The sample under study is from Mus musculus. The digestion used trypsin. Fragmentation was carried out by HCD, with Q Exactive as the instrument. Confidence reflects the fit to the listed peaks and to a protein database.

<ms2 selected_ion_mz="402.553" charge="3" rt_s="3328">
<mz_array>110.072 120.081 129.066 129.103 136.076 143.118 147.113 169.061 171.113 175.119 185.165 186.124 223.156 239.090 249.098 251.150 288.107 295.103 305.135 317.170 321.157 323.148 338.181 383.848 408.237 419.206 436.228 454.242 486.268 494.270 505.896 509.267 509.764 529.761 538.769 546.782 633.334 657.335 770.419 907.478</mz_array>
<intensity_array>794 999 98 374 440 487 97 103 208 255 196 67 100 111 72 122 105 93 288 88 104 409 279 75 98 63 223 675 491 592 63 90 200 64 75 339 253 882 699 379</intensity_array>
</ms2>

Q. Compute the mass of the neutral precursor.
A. 1204.637 Da, from (m/z − 1.00728) × 3.

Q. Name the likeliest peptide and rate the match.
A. LGQHLYGVYR, 0.99

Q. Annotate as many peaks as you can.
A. 110.072 (Imm-H), 136.076 (Imm-Y), 143.118 (a2+), 171.113 (b2+), 175.119 (y1+), 223.156 (HL-CO internal), 251.150 (HL internal), 321.157 (y2-NH3+), 323.148 (GQH internal), 338.181 (y2+), 408.237 (a4+), 419.206 (b4-NH3+), 436.228 (b4+), 454.242 (y7++), 494.270 (y4+), 509.764 (y8-NH3++), 546.782 (y9++), 657.335 (y5+), 770.419 (y6+), 907.478 (y7+)